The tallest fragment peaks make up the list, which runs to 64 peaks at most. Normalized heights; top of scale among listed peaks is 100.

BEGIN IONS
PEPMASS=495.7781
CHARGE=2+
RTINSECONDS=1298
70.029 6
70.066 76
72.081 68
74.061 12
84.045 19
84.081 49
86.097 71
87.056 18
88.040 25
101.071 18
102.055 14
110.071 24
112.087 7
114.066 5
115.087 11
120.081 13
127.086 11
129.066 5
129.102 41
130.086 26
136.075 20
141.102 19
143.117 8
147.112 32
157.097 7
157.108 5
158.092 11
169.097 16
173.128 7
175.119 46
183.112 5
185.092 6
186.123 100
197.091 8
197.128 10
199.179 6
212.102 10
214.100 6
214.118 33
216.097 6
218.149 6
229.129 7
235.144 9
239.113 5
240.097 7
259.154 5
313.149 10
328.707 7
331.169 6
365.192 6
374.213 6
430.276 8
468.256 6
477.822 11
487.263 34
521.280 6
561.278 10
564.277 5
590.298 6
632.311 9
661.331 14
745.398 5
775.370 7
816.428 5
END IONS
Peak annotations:
84.045 → E-H2O immonium
86.097 → L/I immonium
101.071 → Q immonium
102.055 → E immonium
112.087 → R-NH3 immonium
120.081 → F immonium
157.108 → y1-H2O+
158.092 → y1-NH3+
175.119 → y1+
229.129 → y2-NH3+
430.276 → y4+
487.263 → parent-NH3++
561.278 → b4+
632.311 → b5+
745.398 → b6+
816.428 → b7+
Possible sequences:
* RFQEAIAR (confidence 90%)
Precursor mass error: +1.0 ppm
Matched intensity: 26%
Bond coverage: 4 of 7
From protein: Acyl-coenzyme A thioesterase 11 (ACOT11, A0A671XTH7)
Protein positions: 365-372
Organism: Sparus aurata
Neutral mass: 989.542 Da
Order taken from the database: R1-E4

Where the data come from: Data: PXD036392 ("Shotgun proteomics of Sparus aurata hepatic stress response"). The material is from Sparus aurata. Experimental condition: material: liver; trial: overcrowding; time: 54 days. The proteins had been digested by trypsin. The instrument in this experiment was Q Exactive.